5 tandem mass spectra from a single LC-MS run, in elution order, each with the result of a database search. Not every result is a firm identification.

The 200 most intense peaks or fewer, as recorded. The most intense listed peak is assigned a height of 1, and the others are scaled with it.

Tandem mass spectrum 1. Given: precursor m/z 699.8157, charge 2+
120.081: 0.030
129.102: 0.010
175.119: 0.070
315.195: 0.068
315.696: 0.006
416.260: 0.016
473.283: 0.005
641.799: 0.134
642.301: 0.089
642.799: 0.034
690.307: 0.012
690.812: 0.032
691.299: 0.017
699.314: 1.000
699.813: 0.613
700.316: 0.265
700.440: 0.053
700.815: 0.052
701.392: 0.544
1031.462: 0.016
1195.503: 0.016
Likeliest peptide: DSFSC(cam)GDRGAGIR as its M+1 isotope
Posterior probability: 90%
Competing matches: none close
Neutral mass: 1397.617 Da (M+1 peak)
Assignments:
y1	175.119
y4	416.260
y5	473.283
y6^2	315.195
y12^2	641.799
y10-NH3	1031.462
parent-H2O^2	690.307
parent^2	699.314
F immonium	120.081
y6^2+i	315.696
y12^2+i	642.301
y12^2+2i	642.799
parent-H2O^2+i	690.812
parent^2+i	699.813
parent^2+2i	700.316
parent^2+3i	700.815

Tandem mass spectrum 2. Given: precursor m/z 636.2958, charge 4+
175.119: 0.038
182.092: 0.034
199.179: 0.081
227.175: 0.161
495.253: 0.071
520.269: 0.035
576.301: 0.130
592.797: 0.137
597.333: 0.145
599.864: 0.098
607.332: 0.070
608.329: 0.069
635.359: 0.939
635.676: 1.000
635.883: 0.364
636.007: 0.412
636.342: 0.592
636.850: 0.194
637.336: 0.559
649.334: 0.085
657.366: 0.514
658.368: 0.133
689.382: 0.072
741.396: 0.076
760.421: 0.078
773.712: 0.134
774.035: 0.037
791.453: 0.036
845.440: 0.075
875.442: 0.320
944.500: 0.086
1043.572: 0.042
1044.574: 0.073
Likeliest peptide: FDDTNPAKEDQEYIDAIQSDVK as its M+1 isotope
Posterior probability: 60%
Competing matches: none close
Neutral mass: 2541.154 Da (M+1 peak)
Assignments:
y5	576.301
y6	689.382
y7	760.421
y8	875.442

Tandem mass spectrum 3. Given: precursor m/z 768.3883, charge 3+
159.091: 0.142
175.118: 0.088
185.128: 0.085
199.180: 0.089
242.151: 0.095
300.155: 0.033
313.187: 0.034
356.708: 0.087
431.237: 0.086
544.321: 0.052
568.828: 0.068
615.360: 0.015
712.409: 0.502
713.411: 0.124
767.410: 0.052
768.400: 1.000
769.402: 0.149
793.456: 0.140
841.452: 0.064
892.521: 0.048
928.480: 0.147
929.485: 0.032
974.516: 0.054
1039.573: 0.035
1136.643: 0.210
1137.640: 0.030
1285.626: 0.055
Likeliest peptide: LQAWGFNTVGNWSEPALGQAR as its M+1 isotope
Posterior probability: 95%
Competing matches: none close
Neutral mass: 2302.143 Da (M+1 peak)
Assignments:
y1	175.118
y4	431.237
y5	544.321
y6	615.360
y7	712.409
y7^2	356.708
y8	841.452
y9	928.480
y12	1285.626
b2	242.151
b3	313.187
int AL	185.128
W immonium	159.091
y7+i	713.411
y9+i	929.485

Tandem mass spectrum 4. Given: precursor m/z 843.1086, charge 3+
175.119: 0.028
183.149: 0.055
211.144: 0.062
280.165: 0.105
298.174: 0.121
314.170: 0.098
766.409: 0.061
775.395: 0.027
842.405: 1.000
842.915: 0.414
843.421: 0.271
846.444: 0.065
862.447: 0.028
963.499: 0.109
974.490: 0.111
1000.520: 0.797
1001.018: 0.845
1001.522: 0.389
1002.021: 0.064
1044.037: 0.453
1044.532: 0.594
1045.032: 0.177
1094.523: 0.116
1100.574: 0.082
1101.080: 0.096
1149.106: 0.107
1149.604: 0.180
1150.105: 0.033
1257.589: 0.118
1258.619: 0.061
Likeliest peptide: AASPLSPAFWQSIIRPTQDDVAR as its M+1 isotope
Posterior probability: 60%
Competing matches: none close
Neutral mass: 2526.304 Da (M+1 peak)
Assignments:
y1	175.119
y17^2	1000.520
y18^2	1044.037
y19^2	1100.574
y20^2	1149.106
y20^3	766.409
int PL-CO	183.149
int PL	211.144
int SPL-H2O	280.165
int SPL	298.174
y17^2+i	1001.018
y17^2+2i	1001.522
y17^2+3i	1002.021
y18^2+i	1044.532
y18^2+2i	1045.032
y19^2+i	1101.080
y20^2+i	1149.604
y20^2+2i	1150.105

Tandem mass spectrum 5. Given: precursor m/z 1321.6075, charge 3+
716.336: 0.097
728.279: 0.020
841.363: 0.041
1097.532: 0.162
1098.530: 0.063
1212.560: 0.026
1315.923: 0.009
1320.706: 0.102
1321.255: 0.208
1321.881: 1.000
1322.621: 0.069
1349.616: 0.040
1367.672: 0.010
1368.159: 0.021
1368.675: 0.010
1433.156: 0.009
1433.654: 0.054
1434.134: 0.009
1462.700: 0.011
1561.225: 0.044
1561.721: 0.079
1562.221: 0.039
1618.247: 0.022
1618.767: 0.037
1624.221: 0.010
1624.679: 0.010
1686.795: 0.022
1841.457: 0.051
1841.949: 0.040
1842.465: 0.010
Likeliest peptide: MWDSAHLSGGNAAYVEELYELYLHDPNAVPEEWR as its M+1 isotope
Posterior probability: 50%
Competing matches: MWDSAHLSGGN(deam)AAYVEELYELYLHDPNAVPEEWR (5%)
Neutral mass: 3961.801 Da (M+1 peak)
Assignments, taking the likeliest candidate:
y5	716.336
y9	1097.532
y10	1212.560
y11	1349.616
y12	1462.700
y22^2	1368.159
y27^2	1561.225
b6	728.279
b7	841.363
y9+i	1098.530
y27^2+i	1561.721
y27^2+2i	1562.221

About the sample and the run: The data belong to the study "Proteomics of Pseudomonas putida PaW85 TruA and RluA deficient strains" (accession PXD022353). This one is from Pseudomonas putida KT2440. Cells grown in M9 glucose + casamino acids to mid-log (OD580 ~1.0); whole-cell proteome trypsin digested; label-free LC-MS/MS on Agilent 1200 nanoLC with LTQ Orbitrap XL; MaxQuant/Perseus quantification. Recorded for this sample: strain: PaW85 (KT2440 isogenic); material: whole cells; genotype: truA deletion; medium: M9 glucose + casamino acids; time: mid-log phase. Enzyme used for proteolysis: trypsin. The instrument in this experiment was LTQ Orbitrap XL.